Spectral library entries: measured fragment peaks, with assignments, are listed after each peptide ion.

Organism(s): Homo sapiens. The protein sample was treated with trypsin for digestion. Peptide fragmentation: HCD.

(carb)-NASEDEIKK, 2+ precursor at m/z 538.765
129.102/100% "y1-H2O"
130.086/34% "y1-NH3"
140.071/21%
141.066/20%
147.113/54% "y1"
158.056/88% "b1"
158.093/35%
175.119/16%
184.072/31%
185.092/17%
186.088/19%
203.103/91%
229.093/33% "b2"
231.098/49%
242.186/18% "internal IK"
245.077/30% "internal ED"
253.093/31%
257.197/16% "y2-H2O"
258.145/30%
271.104/40%
275.208/66% "y2"
276.156/30%
281.088/26%
299.099/23% "b3-NH3"
374.120/28% "internal EDE"
388.292/25% "y3"
391.182/18%
424.722/15% "y7++"
461.152/37% "internal SEDE"
506.210/21%
517.335/22% "y4"
532.189/16%
620.252/31%
632.361/48% "y5"
733.336/31%
743.394/16% "y6-H2O"
761.405/55% "y6"
847.379/49%
848.437/96% "y7"
919.474/53% "y8"
Conf.: 99%